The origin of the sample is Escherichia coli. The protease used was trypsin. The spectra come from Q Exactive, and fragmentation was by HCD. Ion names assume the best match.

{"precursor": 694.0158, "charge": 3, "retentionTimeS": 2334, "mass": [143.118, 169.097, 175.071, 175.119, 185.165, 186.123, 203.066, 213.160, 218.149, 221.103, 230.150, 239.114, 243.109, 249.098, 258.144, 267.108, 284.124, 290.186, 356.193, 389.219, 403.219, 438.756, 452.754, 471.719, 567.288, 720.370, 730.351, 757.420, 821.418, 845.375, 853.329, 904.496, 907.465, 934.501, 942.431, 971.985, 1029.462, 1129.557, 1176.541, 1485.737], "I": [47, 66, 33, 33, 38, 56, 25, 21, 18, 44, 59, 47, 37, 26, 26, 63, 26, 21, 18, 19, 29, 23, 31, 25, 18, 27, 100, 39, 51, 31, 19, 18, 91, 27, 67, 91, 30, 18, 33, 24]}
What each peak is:
| m/z | ion |
|---|---|
| 175.119 | y1 |
| 185.165 | int(LV-CO) |
| 213.160 | int(LV) |
| 239.114 | a2 |
| 249.098 | b2-H2O |
| 267.108 | b2 |
| 403.219 | b7²⁺ |
| 452.754 | b8²⁺ |
| 471.719 | y7²⁺ |
| 567.288 | y4 |
| 730.351 | y5 |
| 821.418 | y13²⁺ |
| 845.375 | y6 |
| 904.496 | b8 |
| 907.465 | y15²⁺ |
| 942.431 | y7 |
| 971.985 | y16²⁺ |
| 1029.462 | y8 |
| 1176.541 | y9 |
| 1485.737 | y12 |
Call: HEATRPLVFSPN(+0.98)YYQTR [secure]
Modifications: deamidation on N12 | Calculated monoisotopic mass: 2079.0174 Da | Matched intensity: 57% | Cleavages seen: 12 of 16 | From protein: Chain length determinant protein (wzzB, P76372) | Neutral mass: 2079.026 Da